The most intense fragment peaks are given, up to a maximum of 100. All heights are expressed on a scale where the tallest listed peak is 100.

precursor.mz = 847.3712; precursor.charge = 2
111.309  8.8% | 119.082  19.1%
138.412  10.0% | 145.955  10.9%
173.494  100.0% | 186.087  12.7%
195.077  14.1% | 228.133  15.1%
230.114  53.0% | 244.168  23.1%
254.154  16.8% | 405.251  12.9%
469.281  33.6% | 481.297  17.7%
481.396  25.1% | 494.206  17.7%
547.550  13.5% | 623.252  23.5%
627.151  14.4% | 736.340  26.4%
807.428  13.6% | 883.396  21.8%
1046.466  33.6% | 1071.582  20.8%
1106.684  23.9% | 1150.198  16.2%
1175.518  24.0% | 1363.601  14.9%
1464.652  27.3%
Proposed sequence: TQTSTEYFLEAC[Carboxymethyl]SR (near certain)
Modifications: carboxymethylation on C12 | Calculated monoisotopic mass: 1692.7301 Da | Precursor error: -1.3 ppm | Explained intensity: 36% | Backbone bonds with an ion: 8 of 13 | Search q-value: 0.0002 | Organism: Homo sapiens | Observed mass: 1692.728 Da | Stretches of unproven order: T1-Q2, S4-T5, A11-R14
Annotation: 230.114 (b2), 494.206 (y4), 623.252 (y5), 736.340 (y6), 883.396 (y7), 1046.466 (y8), 1175.518 (y9), 1363.601 (y11), 1464.652 (y12)

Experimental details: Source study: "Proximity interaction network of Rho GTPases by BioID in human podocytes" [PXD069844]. The sample was obtained from Homo sapiens. The sample: material: immortalized podocytes, streptavidin pulldown; treatment: BioID bait Rac1; genotype: wild type. enzyme=trypsin. MS used: Orbitrap Fusion.